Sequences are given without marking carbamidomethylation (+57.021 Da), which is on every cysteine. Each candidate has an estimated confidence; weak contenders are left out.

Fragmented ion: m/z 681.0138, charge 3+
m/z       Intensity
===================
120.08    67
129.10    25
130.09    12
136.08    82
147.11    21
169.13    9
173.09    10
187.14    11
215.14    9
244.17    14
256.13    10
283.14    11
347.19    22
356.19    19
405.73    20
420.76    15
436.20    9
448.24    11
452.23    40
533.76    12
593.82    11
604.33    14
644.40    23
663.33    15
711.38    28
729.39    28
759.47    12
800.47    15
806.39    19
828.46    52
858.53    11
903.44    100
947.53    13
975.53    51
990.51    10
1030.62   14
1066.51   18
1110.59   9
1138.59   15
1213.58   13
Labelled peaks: 903.44 y_9, 136.08 immonium Y, 120.08 immonium F, 828.46 b_8, 975.53 b_9, 452.23 y_9^2, 729.39 b_7, 711.38 b_7-H2O, 129.10 y_1-H2O, 147.11 y_1, 405.73 b_8-H2O^2, 806.39 y_8, 356.19 b_7-H2O^2, 1066.51 y_10, 800.47 a_8, 1138.59 b_10, 604.33 y_6, 947.53 a_9, 1213.58 y_11, 130.09 y_1-NH3, 533.76 y_10^2, 448.24 y_4, 173.09 int AT, 1110.59 a_10
Possible identities: {"RSVPTSTVFYPSDGVATEK": 0.90}
Mods: none; Elemental formula: C90H141N23O31; Precursor mass error: +1.6 ppm; Cleavages seen: 8 of 18; Protein match: Transketolase (TKT, P29401); Protein's organism: Homo sapiens

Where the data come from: Organism: Homo sapiens. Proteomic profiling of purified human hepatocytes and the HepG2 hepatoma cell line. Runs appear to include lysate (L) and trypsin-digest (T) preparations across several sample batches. Recorded for this sample: method: Q Exactive, LC-MS/MS. Precursor fragmentation: HCD.